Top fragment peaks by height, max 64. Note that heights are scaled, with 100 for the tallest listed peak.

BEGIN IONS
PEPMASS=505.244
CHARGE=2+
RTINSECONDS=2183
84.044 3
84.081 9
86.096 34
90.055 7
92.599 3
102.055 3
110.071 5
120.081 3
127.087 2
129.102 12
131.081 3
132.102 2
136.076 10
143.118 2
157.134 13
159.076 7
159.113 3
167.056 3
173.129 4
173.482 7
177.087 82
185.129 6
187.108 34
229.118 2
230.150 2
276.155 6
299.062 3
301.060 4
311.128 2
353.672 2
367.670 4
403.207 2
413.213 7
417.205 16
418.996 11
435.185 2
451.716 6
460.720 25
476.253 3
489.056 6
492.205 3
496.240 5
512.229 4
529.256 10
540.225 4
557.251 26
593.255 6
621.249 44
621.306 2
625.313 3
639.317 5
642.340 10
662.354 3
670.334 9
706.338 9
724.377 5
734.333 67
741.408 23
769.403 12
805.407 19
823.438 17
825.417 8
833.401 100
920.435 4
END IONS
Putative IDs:
1) RM[+15.9949]MGEIVSA (0.60)
2) RMM[+15.9949]GEIVSA (0.40)
These differ only in where the modification sits.
Protein: Cyclin-F (CCNF, P41002); Organism: Homo sapiens; Neutral mass: 1008.473 Da
Interpreted peaks for the first candidate: 84.044 imm(E-H2O), 86.096 imm(L/I), 90.055 y1, 102.055 imm(E), 159.076 y2-H2O, 159.113 VS-CO internal, 177.087 y2, 187.108 VS internal, 276.155 y3, 311.128 b5 2+, 367.670 b6 2+, 417.205 b7 2+, 435.185 b3, 451.716 b8-H2O 2+, 460.720 b8 2+, 492.205 b4, 496.240 p-H2O 2+, 557.251 b5-CH4SO, 593.255 a5, 621.249 b5, 670.334 b6-CH4SO, 706.338 y7, 734.333 b6, 769.403 b7-CH4SO, 805.407 a7, 833.401 b7, 920.435 b8

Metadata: The sample derives from Homo sapiens. Experimental condition: run type: fraction series; strain: SK-N-MC expressing HLA-A*02:01; material: cells; health: Ewing sarcoma; treatment: interferon gamma; dose: 100 IU/mL; time: 24 h; extract: HLA class I peptides (bb7.2 immunoprecipitation); fraction: 7. Take into account that no protease digestion was applied to these peptides. Measured on Orbitrap Fusion (HCD).